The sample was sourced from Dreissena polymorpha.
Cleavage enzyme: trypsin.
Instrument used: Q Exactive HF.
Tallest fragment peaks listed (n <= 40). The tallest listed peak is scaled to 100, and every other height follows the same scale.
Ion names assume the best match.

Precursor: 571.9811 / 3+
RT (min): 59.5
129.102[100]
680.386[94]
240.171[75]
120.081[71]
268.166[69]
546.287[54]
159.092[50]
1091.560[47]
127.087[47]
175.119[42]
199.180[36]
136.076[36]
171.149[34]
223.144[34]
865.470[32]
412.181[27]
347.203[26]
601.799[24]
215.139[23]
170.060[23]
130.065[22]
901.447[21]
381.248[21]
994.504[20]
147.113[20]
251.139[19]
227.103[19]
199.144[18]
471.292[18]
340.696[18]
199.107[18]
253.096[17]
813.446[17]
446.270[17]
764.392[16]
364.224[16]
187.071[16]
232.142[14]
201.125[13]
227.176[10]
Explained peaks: a1 at 127.087; y1 at 175.119; int(EG) at 187.071; int(EP-CO) at 199.107; int(LL-CO) at 199.180; int(EP) at 227.103; int(LL) at 227.176; a2 at 240.171; b2-NH3 at 251.139; b2 at 268.166; y6^2+ at 340.696; y3 at 347.203; b3-NH3 at 364.224; b3 at 381.248; int(PEGQ) at 412.181; y4 at 446.270; y10^2+ at 546.287; y11-H2O^2+ at 601.799; y6 at 680.386; y8 at 865.470; y9 at 994.504; y10 at 1091.560
Best match: (+26)-QLLIEPEGQPHVATR
How sure: 0.70
Other contenders: something unlisted [0.30]
Precursor neutral mass: 1712.921 Da